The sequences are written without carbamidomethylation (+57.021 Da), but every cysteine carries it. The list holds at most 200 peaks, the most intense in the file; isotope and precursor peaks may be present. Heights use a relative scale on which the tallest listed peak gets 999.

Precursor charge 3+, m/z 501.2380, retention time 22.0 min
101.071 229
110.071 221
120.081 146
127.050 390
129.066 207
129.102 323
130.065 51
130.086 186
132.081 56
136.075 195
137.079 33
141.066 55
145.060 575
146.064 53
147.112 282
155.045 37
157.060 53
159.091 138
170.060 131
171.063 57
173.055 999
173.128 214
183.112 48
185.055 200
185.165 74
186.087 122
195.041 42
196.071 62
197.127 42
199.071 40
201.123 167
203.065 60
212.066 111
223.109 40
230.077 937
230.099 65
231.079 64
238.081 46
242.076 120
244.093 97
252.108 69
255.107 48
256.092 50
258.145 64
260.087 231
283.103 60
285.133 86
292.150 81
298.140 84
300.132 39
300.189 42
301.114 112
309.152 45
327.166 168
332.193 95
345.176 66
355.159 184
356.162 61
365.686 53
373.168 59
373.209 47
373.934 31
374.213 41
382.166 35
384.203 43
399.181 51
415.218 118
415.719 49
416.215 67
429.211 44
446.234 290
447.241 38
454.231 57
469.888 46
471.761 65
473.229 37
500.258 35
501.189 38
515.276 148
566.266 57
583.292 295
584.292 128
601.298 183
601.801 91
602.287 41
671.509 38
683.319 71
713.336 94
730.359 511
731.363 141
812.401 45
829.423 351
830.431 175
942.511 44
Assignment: DGGAGDSLVFHNGQK (confidence 99%)
Molecular formula: C63H96N20O23
Precursor error: -2.4 ppm
Matched intensity: 76%
Backbone bonds with an ion: 11 of 14
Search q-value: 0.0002
Species: Salmo salar
Marked peaks: 147.112 -> y1, 332.193 -> y3, 446.234 -> y4, 583.292 -> y5, 292.150 -> y5²⁺, 730.359 -> y6, 365.686 -> y6²⁺, 829.423 -> y7, 415.218 -> y7²⁺, 942.511 -> y8, 471.761 -> y8²⁺, 515.276 -> y9²⁺, 601.298 -> y11²⁺, 173.055 -> b2, 230.077 -> b3, 301.114 -> b4, 129.102 -> y1-H2O, 130.086 -> y1-NH3, 258.145 -> y2-NH3, 429.211 -> y4-NH3, 566.266 -> y5-NH3, 713.336 -> y6-NH3, 812.401 -> y7-NH3, 155.045 -> b2-H2O, 212.066 -> b3-H2O, 283.103 -> b4-H2O, 145.060 -> a2, 129.066 -> internal GA, 173.128 -> internal SL-CO, 183.112 -> internal SL-H2O, 185.055 -> internal DS-H2O, 186.087 -> internal GQ, 201.123 -> internal SL, 203.065 -> internal DS, 242.076 -> internal GDS-H2O, 244.093 -> internal AGD, 252.108 -> internal HN, 260.087 -> internal GDS, 285.133 -> internal FH, 300.132 -> internal NGQ, 300.189 -> internal SLV, 373.168 -> internal GDSL, 384.203 -> internal VFH, 101.071 -> imm Q, 110.071 -> imm H, 120.081 -> imm F, 146.064 -> a2 iso1, 231.079 -> b3 iso1, 415.719 -> y7²⁺ iso1, 447.241 -> y4 iso1, 584.292 -> y5 iso1, 601.801 -> y11²⁺ iso1, 731.363 -> y6 iso1, 830.431 -> y7 iso1

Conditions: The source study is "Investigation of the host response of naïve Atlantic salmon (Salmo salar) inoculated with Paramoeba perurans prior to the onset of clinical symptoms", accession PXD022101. organism=Salmo salar. Sample conditions: material: blood serum. Cleaved with trypsin. Fragmentation by HCD; spectra measured on Q Exactive.